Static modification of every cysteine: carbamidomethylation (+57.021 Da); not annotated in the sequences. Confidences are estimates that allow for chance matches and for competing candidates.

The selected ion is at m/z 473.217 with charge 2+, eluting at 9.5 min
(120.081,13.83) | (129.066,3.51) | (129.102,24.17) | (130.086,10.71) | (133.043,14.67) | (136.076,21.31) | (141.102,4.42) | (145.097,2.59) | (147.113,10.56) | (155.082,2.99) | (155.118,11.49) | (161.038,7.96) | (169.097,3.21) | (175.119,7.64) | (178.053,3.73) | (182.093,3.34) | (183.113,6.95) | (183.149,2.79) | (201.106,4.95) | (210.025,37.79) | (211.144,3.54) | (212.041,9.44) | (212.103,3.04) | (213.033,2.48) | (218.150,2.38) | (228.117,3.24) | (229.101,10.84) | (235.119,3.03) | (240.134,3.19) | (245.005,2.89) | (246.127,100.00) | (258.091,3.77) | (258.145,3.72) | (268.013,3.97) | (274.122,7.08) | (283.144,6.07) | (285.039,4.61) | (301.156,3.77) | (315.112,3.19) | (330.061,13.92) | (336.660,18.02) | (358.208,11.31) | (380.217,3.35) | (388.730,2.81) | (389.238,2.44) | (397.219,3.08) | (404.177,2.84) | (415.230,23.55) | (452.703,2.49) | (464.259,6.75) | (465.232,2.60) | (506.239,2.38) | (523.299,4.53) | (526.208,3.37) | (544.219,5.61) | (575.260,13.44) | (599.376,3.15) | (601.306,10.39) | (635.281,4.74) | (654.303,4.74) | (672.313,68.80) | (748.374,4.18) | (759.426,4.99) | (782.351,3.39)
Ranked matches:
* CLPCGPGGK 99%
Elemental formula: C38H64N12O12S2; Theoretical neutral mass: 944.4208 Da; Cleavages seen: 5 of 8; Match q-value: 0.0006
What each peak is:
  246.127 a2
  672.313 y7
  129.102 y1-18
  415.230 y5
  336.660 y7(2+)
  133.043 a1
  575.260 y6
  358.208 y4
  130.086 y1-17
  147.113 y1
  274.122 b2
  258.091 internal PC
  211.144 internal LP
  526.208 internal PCGPGG
  315.112 internal PCG
  212.103 internal GPG
  155.082 internal GP
  183.149 internal LP-28

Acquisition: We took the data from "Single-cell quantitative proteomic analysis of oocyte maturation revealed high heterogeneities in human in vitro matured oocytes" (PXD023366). Taxon: Homo sapiens. Experimental condition: material: oocyte (single cell); time: metaphase II; treatment: in vivo maturation. The proteins were cleaved with trypsin. Peptides were fragmented with HCD and the spectra were recorded on Q Exactive HF.